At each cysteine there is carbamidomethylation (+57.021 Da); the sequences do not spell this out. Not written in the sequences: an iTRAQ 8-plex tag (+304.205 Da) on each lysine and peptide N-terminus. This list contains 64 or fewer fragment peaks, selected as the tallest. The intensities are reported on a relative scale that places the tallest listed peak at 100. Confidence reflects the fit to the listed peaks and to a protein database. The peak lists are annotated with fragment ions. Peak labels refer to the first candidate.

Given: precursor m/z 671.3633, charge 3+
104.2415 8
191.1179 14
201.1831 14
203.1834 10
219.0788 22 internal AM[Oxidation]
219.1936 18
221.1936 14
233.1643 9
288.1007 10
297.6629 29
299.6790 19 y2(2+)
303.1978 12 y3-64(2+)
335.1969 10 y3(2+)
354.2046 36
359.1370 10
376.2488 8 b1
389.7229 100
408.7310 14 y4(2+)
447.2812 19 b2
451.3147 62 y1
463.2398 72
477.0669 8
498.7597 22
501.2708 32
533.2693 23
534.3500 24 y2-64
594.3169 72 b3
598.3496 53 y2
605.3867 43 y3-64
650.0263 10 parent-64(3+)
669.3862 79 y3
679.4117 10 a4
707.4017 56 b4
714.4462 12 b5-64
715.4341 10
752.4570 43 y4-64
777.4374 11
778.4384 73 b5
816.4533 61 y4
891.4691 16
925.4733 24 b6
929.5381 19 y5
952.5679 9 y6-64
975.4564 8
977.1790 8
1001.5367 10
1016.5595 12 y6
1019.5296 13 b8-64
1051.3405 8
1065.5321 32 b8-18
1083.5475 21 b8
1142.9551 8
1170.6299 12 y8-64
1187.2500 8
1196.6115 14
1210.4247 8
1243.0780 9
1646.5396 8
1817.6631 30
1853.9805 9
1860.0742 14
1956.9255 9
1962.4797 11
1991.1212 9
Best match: AAM[Oxidation]IAM[Oxidation]ASLFAM[Oxidation]K
Posterior probability: 99%
Alternative assignments: none found
Formula: C74[13C]14H150N20[15N]2O24S3
Monoisotopic mass: 2011.0766 Da
Mass error: -4.2 ppm
Bond coverage: 12 of 12
Measured neutral mass: 2011.068 Da
Stretches of unproven order: none

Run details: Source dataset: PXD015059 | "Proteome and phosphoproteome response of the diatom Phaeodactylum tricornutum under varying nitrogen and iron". Organism(s): Phaeodactylum tricornutum. Sample details: material: cells; fraction: fraction 4. Mass spectrometer: LTQ Orbitrap Velos.